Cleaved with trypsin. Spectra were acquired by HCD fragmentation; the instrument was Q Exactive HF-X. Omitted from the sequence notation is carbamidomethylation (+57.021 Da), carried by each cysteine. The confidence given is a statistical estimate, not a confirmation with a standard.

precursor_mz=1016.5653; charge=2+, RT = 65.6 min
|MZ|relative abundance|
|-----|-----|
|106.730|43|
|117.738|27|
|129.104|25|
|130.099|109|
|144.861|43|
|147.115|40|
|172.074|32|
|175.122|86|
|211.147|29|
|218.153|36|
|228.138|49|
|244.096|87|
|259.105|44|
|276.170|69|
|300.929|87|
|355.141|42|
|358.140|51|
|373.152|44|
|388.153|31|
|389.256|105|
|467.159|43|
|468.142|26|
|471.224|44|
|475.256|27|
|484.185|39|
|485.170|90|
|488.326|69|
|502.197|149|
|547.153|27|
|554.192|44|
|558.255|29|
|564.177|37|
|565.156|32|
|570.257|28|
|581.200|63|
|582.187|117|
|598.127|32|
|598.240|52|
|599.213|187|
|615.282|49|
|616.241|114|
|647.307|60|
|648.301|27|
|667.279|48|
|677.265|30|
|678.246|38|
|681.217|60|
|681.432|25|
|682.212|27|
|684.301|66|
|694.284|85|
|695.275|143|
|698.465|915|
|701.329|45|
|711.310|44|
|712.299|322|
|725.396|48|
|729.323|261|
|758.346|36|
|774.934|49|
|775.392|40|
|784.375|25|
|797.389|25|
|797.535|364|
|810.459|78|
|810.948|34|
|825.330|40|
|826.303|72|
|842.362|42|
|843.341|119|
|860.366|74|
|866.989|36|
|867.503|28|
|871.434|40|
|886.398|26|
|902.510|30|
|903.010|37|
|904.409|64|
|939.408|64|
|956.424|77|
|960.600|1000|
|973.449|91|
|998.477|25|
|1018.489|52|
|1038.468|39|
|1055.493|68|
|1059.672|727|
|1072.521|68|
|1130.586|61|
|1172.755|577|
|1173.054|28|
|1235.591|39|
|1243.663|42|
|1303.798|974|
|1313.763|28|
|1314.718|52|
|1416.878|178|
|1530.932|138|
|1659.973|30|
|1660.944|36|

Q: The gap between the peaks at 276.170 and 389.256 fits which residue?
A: Delta = 113.086; match: leucine or isoleucine (L/I) (residue mass 113.084).

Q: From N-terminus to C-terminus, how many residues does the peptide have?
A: Length: 18 residues.

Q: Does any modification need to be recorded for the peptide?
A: No, none to report.

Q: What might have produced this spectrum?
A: NGSNENIMLVYVPIVLTR (almost certain, 99%)

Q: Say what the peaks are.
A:
mz,ion
960.60,y8
1303.80,y11
698.47,y6
1059.67,y9
1172.76,y10
797.54,y7
712.30,b7-NH3
729.32,b7
599.21,b6-NH3
1416.88,y12
502.20,b5
1530.93,y13
843.34,b8-NH3
616.24,b6
389.26,y3
973.45,b9
485.17,b5-NH3
244.10,int NE
175.12,y1
956.42,b9-NH3
860.37,b8
488.33,y4
276.17,y2
1055.49,b10-NH3
1072.52,b10
358.14,int NEN
228.14,int NI
701.33,a7
471.22,int NENI
259.11,b3
711.31,b7-H2O
373.15,b4
355.14,b4-H2O
842.36,b8-H2O
484.19,b5-H2O
1235.59,b11
172.07,b2
388.15,int GSNE
1659.97,y14
211.15,int PI
681.43,y6-NH3

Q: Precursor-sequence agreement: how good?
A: The calculated m/z equals 1016.5484; accordingly, the error equals +16.6 ppm.

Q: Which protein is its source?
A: Thiol reductant ABC exporter subunit CydC (cydC, A0AAW9JLA8, Carnobacterium maltaromaticum), residues 67 to 84.

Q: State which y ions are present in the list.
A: y1, y2, y3, y4, y6, y7, y8, y9, y10, y11, y12, y13 and y14.

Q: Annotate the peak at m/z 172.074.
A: It is b2 at m/z 172.074: the first 2 residues (NG), charge 1+.